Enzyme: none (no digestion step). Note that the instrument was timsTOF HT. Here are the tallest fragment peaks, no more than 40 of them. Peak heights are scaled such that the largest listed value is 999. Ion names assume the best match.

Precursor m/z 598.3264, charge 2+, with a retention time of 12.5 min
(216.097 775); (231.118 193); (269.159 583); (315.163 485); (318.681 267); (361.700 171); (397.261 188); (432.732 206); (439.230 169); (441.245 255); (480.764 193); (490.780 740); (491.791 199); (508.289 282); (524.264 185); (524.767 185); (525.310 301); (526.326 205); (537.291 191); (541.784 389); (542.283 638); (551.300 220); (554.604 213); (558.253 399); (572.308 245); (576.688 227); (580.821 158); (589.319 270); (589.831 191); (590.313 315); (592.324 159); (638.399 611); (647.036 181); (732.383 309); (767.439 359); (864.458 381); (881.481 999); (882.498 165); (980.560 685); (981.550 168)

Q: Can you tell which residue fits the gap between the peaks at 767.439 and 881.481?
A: Measured gap 114.042 versus residue mass 114.043: a match to asparagine (N).

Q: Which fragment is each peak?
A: b2 at 216.10 | y2 at 269.16 | b3 at 315.16 | y3 at 397.26 | y7-NH3^2 at 432.73 | y7^2 at 441.25 | y8^2 at 490.78 | y4-NH3 at 508.29 | b9-NH3^2 at 524.26 | b9-NH3^2 M+1 at 524.77 | y4 at 525.31 | b5 at 558.25 | precursor-H2O^2 at 589.32 | y5 at 638.40 | y6 at 767.44 | y7-NH3 at 864.46 | y7 at 881.48 | y8 at 980.56

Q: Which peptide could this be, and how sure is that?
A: SQVNEIQKHI
Posterior probability: 99%

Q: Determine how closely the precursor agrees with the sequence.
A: The calculated m/z equals 598.3251; accordingly, the error equals +2.1 ppm.

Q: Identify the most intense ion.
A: m/z 881.481 is labelled y7, which refers to the last 7 residues (NEIQKHI), charge 1+.

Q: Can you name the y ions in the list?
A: y2, y3, y4, y5, y6, y7 and y8.

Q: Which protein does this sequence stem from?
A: Keratin, type I cytoskeletal 23 (Krt23, Q99PS0), residues 413 to 422.